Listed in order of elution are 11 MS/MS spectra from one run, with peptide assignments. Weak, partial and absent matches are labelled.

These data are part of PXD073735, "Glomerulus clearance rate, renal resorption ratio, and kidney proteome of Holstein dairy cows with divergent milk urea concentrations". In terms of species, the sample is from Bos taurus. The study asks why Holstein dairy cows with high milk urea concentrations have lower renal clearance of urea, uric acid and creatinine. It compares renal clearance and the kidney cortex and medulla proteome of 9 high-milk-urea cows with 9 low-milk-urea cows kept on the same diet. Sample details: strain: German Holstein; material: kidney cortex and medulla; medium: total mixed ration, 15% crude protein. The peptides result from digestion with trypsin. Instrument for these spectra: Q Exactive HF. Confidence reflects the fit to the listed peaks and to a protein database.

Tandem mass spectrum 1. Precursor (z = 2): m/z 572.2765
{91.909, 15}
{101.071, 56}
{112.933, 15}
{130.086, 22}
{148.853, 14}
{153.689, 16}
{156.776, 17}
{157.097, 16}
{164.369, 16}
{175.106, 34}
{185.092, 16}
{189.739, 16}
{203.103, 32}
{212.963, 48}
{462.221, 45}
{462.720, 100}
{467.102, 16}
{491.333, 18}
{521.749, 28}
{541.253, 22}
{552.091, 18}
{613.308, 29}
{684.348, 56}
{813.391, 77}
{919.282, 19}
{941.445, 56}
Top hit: TTQEAFM[Dioxidation]KR [fairly confident]
PTMs: dioxidation on M7
Monoisotopic mass: 1142.5390 Da
Precursor mass error: -0.5 ppm
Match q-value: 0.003
Protein's organism: Bos taurus
Explained peaks: 613.308 -> y4, 684.348 -> y5, 813.391 -> y6, 941.445 -> y7, 521.749 -> y8++, 203.103 -> b2, 462.221 -> y7-H2O++, 462.720 -> y7-NH3++, 185.092 -> b2-H2O, 175.106 -> a2, 101.071 -> Imm-Q

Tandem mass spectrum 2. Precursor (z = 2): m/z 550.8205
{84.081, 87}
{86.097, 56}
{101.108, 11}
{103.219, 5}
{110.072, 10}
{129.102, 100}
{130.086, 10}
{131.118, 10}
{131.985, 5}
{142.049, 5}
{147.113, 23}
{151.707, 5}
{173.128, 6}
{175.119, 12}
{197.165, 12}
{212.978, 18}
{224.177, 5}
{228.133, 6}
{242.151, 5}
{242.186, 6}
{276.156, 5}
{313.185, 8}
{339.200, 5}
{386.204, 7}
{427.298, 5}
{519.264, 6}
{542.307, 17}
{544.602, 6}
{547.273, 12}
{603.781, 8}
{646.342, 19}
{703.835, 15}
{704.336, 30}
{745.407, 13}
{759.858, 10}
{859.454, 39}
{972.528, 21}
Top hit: KLNVVE[Methyl]QEK [fairly confident]
PTMs: methylation on E6
Monoisotopic mass: 1099.6237 Da
Precursor mass error: +2.5 ppm
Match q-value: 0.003
Protein's organism: Bos taurus
Explained peaks: 147.113 -> y1, 276.156 -> y2, 547.273 -> y4, 646.342 -> y5, 745.407 -> y6, 859.454 -> y7, 972.528 -> y8, 242.186 -> b2, 129.102 -> y1-H2O, 130.086 -> y1-NH3, 386.204 -> y3-H2O, 224.177 -> b2-H2O, 339.200 -> b3-NH3, 101.108 -> a1, 542.307 -> precursor-NH3++, 313.185 -> internal NVV, 84.081 -> Imm-K-NH3, 86.097 -> Imm-L/I

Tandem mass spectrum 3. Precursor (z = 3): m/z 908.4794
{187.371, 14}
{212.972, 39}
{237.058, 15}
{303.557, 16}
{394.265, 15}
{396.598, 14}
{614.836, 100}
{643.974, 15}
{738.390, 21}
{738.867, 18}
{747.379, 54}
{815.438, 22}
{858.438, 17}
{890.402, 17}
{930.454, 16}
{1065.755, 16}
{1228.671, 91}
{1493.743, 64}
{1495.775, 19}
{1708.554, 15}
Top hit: not identified

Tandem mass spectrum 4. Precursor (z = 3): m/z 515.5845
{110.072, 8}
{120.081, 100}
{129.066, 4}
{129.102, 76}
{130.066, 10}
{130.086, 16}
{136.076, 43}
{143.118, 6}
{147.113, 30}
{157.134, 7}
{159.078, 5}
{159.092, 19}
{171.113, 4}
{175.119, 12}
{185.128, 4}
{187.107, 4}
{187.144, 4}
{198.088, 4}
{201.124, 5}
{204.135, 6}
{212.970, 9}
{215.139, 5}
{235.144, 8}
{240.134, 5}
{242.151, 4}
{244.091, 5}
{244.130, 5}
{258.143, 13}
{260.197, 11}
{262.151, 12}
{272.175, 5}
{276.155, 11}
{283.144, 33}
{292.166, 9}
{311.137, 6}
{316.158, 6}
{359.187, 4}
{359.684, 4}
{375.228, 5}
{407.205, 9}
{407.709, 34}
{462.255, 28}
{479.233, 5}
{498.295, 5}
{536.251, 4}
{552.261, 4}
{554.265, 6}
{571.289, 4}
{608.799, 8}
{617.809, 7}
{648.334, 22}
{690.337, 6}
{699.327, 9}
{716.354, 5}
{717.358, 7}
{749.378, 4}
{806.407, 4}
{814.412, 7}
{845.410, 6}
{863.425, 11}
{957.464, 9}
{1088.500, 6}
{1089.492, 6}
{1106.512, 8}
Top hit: FYKN[Deamidated]QGGTWSVEK [fairly confident] or FYKNQ[Deamidated]GGTWSVEK [doubtful]
These differ only in where the modification sits.
PTMs: deamidation on N4
Monoisotopic mass: 1543.7307 Da
Precursor mass error: +0.6 ppm
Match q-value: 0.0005
Protein's organism: Bos taurus
Explained peaks, taking the likeliest candidate: 147.113 -> y1, 276.155 -> y2, 375.228 -> y3, 462.255 -> y4, 648.334 -> y5, 749.378 -> y6, 806.407 -> y7, 863.425 -> y8, 1106.512 -> y10, 617.809 -> y11++, 699.327 -> y12++, 311.137 -> b2, 554.265 -> b4, 129.102 -> y1-H2O, 130.086 -> y1-NH3, 258.143 -> y2-H2O, 130.066 -> y2-NH3++, 316.158 -> y5-NH3++, 845.410 -> y8-H2O, 1088.500 -> y10-H2O, 1089.492 -> y10-NH3, 608.799 -> y11-H2O++, 690.337 -> y12-H2O++, 536.251 -> b4-H2O, 283.144 -> a2, 159.078 -> internal GT, 187.107 -> internal SV, 244.091 -> internal N[Deamidated]Q, 244.130 -> internal KN[Deamidated], 292.166 -> internal YK, 120.081 -> Imm-F, 136.076 -> Imm-Y, 159.092 -> Imm-W

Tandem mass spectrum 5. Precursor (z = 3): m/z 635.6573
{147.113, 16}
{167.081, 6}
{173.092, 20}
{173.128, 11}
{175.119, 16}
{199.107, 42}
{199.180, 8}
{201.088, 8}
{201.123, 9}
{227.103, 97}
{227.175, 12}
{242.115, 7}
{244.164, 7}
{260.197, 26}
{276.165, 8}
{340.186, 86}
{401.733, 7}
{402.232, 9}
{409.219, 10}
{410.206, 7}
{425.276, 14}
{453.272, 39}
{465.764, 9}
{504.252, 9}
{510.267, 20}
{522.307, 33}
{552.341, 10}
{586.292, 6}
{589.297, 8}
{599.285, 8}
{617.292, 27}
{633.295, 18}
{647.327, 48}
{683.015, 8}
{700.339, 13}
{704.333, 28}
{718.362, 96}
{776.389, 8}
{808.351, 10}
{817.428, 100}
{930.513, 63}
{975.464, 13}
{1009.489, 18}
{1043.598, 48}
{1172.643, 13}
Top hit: GSIRGN[Deamidated]NFQILAESQNR [leaning] or GSIRGNN[Deamidated]FQILAESQNR [doubtful]
These differ only in where the modification sits.
Protein's organism: Bos taurus
Explained peaks, taking the likeliest candidate: 175.119 -> y1, 504.252 -> y4, 633.295 -> y5, 704.333 -> y6, 586.292 -> b6, 700.339 -> b7, 975.464 -> b9

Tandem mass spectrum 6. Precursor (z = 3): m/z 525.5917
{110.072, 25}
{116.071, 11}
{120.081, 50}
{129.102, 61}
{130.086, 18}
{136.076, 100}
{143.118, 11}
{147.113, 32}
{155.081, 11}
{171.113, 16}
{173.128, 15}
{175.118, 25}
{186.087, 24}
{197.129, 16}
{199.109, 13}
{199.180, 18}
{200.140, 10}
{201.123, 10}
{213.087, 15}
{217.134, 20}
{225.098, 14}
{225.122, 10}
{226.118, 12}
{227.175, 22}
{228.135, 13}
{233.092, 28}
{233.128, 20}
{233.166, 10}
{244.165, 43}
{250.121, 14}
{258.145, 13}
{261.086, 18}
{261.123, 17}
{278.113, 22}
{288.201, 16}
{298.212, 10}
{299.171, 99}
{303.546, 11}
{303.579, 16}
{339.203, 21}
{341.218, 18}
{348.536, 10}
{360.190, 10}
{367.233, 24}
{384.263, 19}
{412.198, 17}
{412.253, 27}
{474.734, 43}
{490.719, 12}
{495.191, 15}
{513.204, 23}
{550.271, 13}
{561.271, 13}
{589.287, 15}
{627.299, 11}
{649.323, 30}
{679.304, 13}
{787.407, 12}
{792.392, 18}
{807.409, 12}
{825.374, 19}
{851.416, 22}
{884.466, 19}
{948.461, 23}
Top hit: HSSNSLPGLMM[Oxidation]DLR as its M+1 isotope [leaning] or HSSNSLPGLM[Oxidation]MDLR as its M+1 isotope [doubtful]
These differ only in where the modification sits.
Protein's organism: Bos taurus
Explained peaks, taking the likeliest candidate: 175.118 -> y1, 288.201 -> y2, 851.416 -> y7, 948.461 -> y8, 474.734 -> y8++, 225.098 -> b2, 513.204 -> b5, 787.407 -> y7-CH4SO, 884.466 -> y8-CH4SO, 495.191 -> b5-H2O, 110.072 -> Imm-H

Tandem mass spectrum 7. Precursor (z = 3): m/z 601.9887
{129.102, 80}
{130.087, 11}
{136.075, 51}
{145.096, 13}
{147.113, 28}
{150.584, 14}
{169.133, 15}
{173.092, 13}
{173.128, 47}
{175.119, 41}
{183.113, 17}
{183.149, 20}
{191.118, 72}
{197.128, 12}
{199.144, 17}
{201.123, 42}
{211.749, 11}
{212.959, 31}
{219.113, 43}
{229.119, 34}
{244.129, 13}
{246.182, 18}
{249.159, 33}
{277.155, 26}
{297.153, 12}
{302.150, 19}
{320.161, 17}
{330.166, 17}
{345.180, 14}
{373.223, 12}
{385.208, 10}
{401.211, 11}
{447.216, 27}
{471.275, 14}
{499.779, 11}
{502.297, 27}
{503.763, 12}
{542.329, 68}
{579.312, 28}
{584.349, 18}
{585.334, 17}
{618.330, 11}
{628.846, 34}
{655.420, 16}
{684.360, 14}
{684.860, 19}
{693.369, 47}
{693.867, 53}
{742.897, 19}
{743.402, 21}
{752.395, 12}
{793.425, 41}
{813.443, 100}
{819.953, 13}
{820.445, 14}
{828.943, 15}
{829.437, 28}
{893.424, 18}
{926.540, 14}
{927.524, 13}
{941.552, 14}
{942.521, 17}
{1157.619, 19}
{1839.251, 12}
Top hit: FATVEVTDKPVDE[Methyl]ALR [fairly confident]
PTMs: methylation on E13
Monoisotopic mass: 1802.9414 Da
Precursor mass error: +1.6 ppm
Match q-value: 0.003
Explained peaks: 175.119 -> y1, 502.297 -> y4, 813.443 -> y7, 471.275 -> y8++, 1157.619 -> y10, 579.312 -> y10++, 628.846 -> y11++, 693.369 -> y12++, 742.897 -> y13++, 793.425 -> y14++, 828.943 -> y15++, 219.113 -> b2, 320.161 -> b3, 684.360 -> y12-H2O++, 684.860 -> y12-NH3++, 302.150 -> b3-H2O, 191.118 -> a2, 330.166 -> internal TVE, 345.180 -> internal TDK, 693.867 -> y12++ iso1, 743.402 -> y13++ iso1, 829.437 -> y15++ iso1

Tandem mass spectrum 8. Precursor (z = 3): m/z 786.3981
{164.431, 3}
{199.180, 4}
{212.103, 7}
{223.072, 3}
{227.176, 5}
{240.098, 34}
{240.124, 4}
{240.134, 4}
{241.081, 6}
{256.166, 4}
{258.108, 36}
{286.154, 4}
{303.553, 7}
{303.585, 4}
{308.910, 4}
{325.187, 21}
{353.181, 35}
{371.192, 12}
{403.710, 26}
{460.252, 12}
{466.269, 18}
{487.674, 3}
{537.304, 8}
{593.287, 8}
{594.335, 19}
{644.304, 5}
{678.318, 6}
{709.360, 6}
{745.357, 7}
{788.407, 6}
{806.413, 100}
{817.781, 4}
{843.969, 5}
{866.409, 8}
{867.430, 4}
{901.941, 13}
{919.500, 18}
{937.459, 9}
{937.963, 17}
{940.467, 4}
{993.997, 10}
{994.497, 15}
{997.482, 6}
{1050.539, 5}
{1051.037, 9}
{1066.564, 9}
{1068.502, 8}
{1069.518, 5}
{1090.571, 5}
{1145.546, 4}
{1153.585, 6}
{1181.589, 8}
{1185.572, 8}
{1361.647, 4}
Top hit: EQILAALEKGC[Trioxidation]SFLPDQYRK [fairly confident]
PTMs: trioxidation on C11
Monoisotopic mass: 2356.1733 Da
Precursor mass error: -0.4 ppm
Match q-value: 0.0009
Protein's organism: Bos taurus
Explained peaks: 594.335 -> y4, 709.360 -> y5, 806.413 -> y6, 403.710 -> y6++, 919.500 -> y7, 460.252 -> y7++, 1066.564 -> y8, 745.357 -> y12++, 901.941 -> y15++, 937.459 -> y16++, 993.997 -> y17++, 1050.539 -> y18++, 258.108 -> b2, 371.192 -> b3, 788.407 -> y6-H2O, 240.098 -> b2-H2O, 241.081 -> b2-NH3, 353.181 -> b3-H2O, 537.304 -> b5-H2O, 199.180 -> internal IL-CO, 227.176 -> internal IL, 256.166 -> internal LAA, 937.963 -> y16++ iso1, 994.497 -> y17++ iso1, 1051.037 -> y18++ iso1

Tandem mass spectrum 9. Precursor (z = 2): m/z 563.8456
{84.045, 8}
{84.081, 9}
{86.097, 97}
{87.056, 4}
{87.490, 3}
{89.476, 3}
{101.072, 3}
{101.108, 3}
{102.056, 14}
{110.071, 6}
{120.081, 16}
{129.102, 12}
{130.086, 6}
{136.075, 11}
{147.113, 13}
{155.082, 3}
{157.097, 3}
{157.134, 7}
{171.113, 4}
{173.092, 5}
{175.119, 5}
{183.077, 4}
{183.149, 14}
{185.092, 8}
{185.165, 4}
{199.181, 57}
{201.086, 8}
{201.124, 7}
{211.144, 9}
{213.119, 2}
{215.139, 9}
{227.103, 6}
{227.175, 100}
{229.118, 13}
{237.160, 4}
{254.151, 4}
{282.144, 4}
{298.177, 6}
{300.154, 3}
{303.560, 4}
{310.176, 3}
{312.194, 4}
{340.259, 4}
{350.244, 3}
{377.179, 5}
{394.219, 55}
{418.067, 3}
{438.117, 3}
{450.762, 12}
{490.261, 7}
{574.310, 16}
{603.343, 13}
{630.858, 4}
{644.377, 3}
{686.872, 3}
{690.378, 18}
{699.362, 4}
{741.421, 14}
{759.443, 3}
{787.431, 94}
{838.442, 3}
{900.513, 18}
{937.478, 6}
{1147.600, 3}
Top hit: LLLPSLIS[Formyl]SR [tentative] or LLLPSLISS[Formyl]R [tentative]
These differ only in where the modification sits.
Protein's organism: Bos taurus
Explained peaks, taking the likeliest candidate: 175.119 -> y1, 377.179 -> y3, 490.261 -> y4, 603.343 -> y5, 690.378 -> y6, 787.431 -> y7, 394.219 -> y7++, 900.513 -> y8, 450.762 -> y8++, 227.175 -> b2, 340.259 -> b3, 199.181 -> a2, 157.097 -> internal PS-CO, 183.149 -> internal LP-CO, 185.092 -> internal PS, 201.124 -> internal SL, 211.144 -> internal LP, 229.118 -> internal IS[Formyl], 298.177 -> internal LPS, 86.097 -> Imm-L/I

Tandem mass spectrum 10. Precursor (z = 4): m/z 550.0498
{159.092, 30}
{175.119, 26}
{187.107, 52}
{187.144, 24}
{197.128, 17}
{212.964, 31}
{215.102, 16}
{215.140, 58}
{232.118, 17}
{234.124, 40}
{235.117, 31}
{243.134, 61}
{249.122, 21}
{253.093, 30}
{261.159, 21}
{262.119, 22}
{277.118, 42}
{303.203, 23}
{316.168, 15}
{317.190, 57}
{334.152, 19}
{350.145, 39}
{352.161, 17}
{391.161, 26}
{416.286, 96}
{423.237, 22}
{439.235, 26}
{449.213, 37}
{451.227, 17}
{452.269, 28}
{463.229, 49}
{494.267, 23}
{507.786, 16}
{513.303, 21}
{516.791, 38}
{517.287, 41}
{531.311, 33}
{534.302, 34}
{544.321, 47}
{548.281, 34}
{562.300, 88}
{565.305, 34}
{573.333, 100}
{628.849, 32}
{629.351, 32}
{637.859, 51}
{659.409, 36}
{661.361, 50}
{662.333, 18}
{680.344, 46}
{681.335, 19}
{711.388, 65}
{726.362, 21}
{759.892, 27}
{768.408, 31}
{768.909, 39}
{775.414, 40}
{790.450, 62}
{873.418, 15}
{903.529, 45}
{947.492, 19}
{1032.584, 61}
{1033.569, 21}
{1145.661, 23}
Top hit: LPHDVVNFEIELMKDLGVK as its M+1 isotope [confident]
PTMs: none
Monoisotopic mass: 2195.1660 Da
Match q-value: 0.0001
Protein's organism: Bos taurus
Explained peaks: 303.203 -> y3, 416.286 -> y4, 531.311 -> y5, 659.409 -> y6, 790.450 -> y7, 903.529 -> y8, 452.269 -> y8++, 1032.584 -> y9, 516.791 -> y9++, 1145.661 -> y10, 573.333 -> y10++, 637.859 -> y11++, 711.388 -> y12++, 768.408 -> y13++, 463.229 -> b4, 232.118 -> b4++, 562.300 -> b5, 661.361 -> b6, 775.414 -> b7, 947.492 -> b16++, 513.303 -> y5-H2O, 507.786 -> y9-H2O++, 628.849 -> y11-H2O++, 759.892 -> y13-NH3++, 534.302 -> a5, 187.107 -> internal DV-CO, 215.102 -> internal DV, 215.140 -> internal EI-CO, 234.124 -> internal NF-CO, 235.117 -> internal PH, 243.134 -> internal EI, 249.122 -> internal FE-CO, 253.093 -> internal HD, 262.119 -> internal NF, 277.118 -> internal FE, 350.145 -> internal PHD, 352.161 -> internal HDV, 391.161 -> internal NFE, 449.213 -> internal PHDV, 451.227 -> internal HDVV, 548.281 -> internal PHDVV, 629.351 -> y11-H2O++ iso1, 768.909 -> y13++ iso1

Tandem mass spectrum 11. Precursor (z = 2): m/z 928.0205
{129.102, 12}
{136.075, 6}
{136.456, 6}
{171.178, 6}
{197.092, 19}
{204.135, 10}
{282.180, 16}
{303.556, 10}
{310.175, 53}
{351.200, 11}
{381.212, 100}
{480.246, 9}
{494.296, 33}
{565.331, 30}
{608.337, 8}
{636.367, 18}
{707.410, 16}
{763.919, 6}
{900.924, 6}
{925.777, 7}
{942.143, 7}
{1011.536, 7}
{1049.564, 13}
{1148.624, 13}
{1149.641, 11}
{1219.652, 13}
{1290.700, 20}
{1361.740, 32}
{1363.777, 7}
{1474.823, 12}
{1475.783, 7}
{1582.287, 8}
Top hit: [Formyl]-APLAIAAAVEQALKEFGK [fairly confident]
PTMs: formylation on the N-terminus
Monoisotopic mass: 1854.0251 Da
Precursor mass error: +0.7 ppm
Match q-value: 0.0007
Protein's organism: Bos taurus
Explained peaks: 204.135 -> y2, 351.200 -> y3, 480.246 -> y4, 608.337 -> y5, 1049.564 -> y9, 1148.624 -> y10, 1219.652 -> y11, 1290.700 -> y12, 1361.740 -> y13, 1474.823 -> y14, 197.092 -> b2, 310.175 -> b3, 381.212 -> b4, 494.296 -> b5, 565.331 -> b6, 636.367 -> b7, 707.410 -> b8, 129.102 -> y1-H2O, 282.180 -> a3